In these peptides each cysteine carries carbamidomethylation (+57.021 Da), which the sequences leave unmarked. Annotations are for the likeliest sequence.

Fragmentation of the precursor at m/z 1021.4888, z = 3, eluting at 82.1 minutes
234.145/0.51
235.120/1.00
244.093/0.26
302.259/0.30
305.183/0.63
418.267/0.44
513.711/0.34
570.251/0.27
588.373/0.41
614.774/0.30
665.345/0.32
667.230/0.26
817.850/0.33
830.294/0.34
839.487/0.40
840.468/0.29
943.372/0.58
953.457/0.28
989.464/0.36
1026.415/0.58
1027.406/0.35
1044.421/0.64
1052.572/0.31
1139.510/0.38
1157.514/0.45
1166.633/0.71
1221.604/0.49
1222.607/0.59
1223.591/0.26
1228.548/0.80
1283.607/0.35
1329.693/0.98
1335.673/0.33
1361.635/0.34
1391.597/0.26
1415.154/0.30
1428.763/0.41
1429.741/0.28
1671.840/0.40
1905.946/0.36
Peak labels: b2 235.12; y12 1329.69; b11 1228.55; y11 1166.63; b9 1044.42; y3 305.18; b9-H2O 1026.42; b8 943.37; y2 234.15; b10 1157.51; y4 418.27; y6 588.37; y13 1428.76; y8 839.49; y15 1671.84; b10-H2O 1139.51; y17 1905.95; b7 830.29; b9-H2O++ 513.71; b14++ 817.85; y12++ 665.35; y10 1052.57; b11++ 614.77; b25++ 1415.15; b10-H2O++ 570.25; internal NE 244.09; b12 1391.60; b6 667.23
Match: PHDDSDYLTIAYNEVYNNVNHGIIASK - 0.98
Modified residues: none | Formula: C135H200N36O46 | Error: +0.9 ppm | Backbone bonds with an ion: 17 of 26 | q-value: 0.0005 | Species: Ectocarpus siliculosus | Neutral mass: 3061.445 Da

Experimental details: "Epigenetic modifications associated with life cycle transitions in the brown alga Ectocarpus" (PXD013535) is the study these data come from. The specimen is from Ectocarpus siliculosus. Digestion protease: trypsin. Fragmentation: HCD; instrument: Q Exactive HF-X.